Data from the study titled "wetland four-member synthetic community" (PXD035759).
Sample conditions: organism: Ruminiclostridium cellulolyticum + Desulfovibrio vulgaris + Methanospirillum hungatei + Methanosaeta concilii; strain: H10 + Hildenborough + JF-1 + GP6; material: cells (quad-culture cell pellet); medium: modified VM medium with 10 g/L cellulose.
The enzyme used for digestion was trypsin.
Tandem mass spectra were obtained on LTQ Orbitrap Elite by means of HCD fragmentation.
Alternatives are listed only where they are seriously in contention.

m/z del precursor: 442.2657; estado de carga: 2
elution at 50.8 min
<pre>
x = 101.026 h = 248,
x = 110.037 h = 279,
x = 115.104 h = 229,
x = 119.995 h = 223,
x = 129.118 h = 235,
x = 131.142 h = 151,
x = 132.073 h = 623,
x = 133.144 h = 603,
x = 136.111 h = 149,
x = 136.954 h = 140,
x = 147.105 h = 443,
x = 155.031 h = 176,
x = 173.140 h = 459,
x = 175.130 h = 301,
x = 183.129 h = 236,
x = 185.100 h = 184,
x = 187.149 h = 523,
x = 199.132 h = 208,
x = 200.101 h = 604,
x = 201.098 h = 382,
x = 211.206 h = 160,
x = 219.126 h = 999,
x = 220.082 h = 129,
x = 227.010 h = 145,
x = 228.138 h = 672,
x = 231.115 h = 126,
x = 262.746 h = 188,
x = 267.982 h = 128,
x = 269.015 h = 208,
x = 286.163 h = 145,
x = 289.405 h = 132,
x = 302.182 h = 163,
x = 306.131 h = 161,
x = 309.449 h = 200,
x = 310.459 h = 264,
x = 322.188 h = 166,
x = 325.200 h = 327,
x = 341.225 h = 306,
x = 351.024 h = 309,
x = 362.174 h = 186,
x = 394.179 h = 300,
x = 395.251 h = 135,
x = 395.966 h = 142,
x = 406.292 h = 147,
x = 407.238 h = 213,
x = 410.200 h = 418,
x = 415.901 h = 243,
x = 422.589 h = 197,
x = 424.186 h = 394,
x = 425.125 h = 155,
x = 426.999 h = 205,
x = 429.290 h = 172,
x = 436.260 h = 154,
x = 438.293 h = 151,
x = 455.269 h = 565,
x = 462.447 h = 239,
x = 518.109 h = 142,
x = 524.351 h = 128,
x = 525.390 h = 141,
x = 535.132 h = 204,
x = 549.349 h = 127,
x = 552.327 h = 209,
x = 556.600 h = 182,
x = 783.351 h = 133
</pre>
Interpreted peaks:
- b2+, 228.138
- b3+, 341.225
- b4+, 455.269
- b5+, 552.327
Top candidate: NLLNPISL (probable, 85%); alternatively other (unlikely, 15%)
PTMs: none
Protein's organism: Ruminiclostridium cellulolyticum
Precursor neutral mass: 882.517 Da